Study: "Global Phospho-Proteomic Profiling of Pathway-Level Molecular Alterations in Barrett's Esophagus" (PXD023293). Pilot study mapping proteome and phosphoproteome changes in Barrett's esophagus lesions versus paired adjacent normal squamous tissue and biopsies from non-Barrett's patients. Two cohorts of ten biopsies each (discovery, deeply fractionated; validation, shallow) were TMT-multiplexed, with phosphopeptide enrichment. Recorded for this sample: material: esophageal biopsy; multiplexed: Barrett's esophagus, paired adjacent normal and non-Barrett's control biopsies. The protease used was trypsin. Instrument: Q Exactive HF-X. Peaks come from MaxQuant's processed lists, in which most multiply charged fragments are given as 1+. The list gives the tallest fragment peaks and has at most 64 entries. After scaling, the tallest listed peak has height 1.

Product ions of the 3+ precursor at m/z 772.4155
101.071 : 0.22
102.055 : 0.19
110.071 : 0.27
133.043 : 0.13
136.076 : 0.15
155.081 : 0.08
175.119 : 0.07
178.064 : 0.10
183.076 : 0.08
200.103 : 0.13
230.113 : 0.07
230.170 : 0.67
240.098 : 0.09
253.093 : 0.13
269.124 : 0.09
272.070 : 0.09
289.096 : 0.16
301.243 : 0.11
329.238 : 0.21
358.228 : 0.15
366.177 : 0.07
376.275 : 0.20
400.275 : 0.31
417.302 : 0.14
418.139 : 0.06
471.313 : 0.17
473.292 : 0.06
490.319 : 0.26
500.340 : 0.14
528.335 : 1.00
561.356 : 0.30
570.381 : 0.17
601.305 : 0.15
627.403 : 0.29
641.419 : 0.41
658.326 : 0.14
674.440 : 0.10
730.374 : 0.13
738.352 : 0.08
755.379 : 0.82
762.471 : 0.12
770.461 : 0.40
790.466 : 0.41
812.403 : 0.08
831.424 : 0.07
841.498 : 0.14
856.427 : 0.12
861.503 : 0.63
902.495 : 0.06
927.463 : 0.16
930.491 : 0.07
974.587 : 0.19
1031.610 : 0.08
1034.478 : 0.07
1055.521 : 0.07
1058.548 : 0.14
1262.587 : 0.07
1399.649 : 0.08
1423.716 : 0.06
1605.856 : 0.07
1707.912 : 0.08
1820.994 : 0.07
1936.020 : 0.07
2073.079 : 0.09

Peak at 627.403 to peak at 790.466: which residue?
Between the peaks lies a gap of 163.063, matching tyrosine (Y), for which the residue mass is 163.063.

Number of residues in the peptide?
21 residues.

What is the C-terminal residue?
Arginine, symbol R.

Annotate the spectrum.
y1 +R = 175.119, y6 = 601.305, y7 +G = 658.326, y8 +P = 755.379, y9 +T = 856.427, y10 +A = 927.463, y11 +Q = 1055.521, b1 +(tmt)-Q = 358.228, b2 +I = 471.313, b3 +V = 570.381, b4 +G = 627.403, b5 +Y = 790.466, b6 +A = 861.503, b7 +I = 974.587, b8 +G = 1031.610, y8-NH3 = 738.352, a5 = 762.471, immonium Q = 101.071, immonium Y = 136.076, tag ion = 230.170

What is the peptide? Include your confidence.
(tmt)-QIVGYAIGTQQATPGPANSGR
Assignment confidence: secure

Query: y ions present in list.
y1, y6, y7, y8, y9, y10 and y11.

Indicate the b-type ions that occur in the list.
b1, b2, b3, b4, b5, b6, b7 and b8.

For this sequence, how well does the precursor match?
Using the theoretical m/z of 772.4150, one obtains an error of +0.6 ppm.

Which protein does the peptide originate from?
Cell adhesion molecule CEACAM1 (CEACAM1, P13688), residues 78 to 98.